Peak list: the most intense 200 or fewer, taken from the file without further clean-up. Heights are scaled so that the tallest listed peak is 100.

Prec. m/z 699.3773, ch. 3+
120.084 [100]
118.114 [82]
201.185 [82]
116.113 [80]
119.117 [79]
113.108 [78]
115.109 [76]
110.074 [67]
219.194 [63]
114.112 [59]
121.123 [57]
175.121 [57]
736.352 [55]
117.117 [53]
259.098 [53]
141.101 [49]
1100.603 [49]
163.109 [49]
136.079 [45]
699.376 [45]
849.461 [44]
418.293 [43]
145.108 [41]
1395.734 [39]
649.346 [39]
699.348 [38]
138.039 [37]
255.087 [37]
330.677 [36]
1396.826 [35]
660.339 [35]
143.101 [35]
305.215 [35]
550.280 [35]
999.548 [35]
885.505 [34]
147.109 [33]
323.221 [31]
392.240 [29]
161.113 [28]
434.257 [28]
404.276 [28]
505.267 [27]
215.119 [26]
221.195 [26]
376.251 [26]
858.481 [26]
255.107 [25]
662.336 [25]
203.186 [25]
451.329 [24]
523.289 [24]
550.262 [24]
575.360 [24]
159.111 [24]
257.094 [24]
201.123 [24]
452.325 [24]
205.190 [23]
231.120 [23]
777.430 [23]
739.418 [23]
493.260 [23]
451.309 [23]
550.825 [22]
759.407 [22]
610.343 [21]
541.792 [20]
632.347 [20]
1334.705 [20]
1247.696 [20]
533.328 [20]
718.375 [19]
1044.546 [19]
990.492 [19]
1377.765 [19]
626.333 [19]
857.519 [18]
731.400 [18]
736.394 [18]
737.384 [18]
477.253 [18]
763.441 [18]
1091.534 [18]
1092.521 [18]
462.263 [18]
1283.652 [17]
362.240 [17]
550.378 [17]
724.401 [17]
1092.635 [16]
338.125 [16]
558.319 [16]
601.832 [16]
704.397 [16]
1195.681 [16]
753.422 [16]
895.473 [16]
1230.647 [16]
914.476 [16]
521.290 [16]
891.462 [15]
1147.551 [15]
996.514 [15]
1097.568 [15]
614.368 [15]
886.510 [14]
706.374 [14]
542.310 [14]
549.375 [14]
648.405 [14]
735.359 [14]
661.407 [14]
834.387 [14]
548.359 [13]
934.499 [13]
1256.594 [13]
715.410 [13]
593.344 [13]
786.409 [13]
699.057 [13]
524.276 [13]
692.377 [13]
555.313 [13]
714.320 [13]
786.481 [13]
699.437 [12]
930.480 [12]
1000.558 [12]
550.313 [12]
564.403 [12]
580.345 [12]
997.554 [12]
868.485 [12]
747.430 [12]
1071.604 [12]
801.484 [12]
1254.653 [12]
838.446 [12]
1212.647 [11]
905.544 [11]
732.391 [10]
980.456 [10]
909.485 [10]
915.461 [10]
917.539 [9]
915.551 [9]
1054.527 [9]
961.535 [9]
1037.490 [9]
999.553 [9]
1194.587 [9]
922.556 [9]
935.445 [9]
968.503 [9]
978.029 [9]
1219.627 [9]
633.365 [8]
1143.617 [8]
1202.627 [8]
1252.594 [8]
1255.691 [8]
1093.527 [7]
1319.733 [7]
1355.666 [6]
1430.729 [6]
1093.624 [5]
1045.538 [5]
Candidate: [+304.2054]-RNPNVNTFLSVGGGFGR (99%)
Formula: C85[13C]7H146N29[15N]O26
Fragment matches:
175.12,y1
493.26,y5
550.28,y6
649.35,y7
849.46,y9
996.51,y10
1097.57,y11
575.36,b2
885.51,b5
999.55,b6
1100.60,b7
1247.70,b8
724.40,b10++
961.54,b16++
215.12,y2-NH3
718.38,y8-H2O
1194.59,y12-NH3
558.32,b2-NH3
868.49,b5-NH3
434.26,b5-H2O++
1230.65,b8-NH3
715.41,b10-H2O++
305.22,cleaved tag
113.11,reporter ion
114.11,reporter ion
115.11,reporter ion
116.11,reporter ion
117.12,reporter ion
118.11,reporter ion
119.12,reporter ion
886.51,b5 isotope
1000.56,b6 isotope

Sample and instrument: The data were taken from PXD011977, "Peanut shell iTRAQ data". This sample is of Arachis hypogaea origin. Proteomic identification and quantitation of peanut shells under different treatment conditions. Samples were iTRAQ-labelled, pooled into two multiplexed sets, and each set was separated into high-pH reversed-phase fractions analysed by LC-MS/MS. Protein digestion was performed with trypsin. The measurements were made on TripleTOF 5600.